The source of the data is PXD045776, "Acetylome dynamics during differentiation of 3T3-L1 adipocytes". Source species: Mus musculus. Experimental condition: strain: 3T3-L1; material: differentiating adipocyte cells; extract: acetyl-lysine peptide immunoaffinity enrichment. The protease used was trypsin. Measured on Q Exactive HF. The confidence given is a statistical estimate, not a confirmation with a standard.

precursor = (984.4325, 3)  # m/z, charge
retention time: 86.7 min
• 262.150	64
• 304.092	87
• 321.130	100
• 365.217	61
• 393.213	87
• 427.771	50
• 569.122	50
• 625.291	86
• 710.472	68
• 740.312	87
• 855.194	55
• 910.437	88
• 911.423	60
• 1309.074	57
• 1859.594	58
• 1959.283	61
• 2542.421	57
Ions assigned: {"262.150": "y_2", "393.213": "b_4-17", "625.291": "y_5", "740.312": "y_6", "910.437": "b_9"}
Possible sequences:
1. QPAIMPGQSYGLEDGSC(+57.02)SYK(+42.01)DFSESR | toss-up, 60%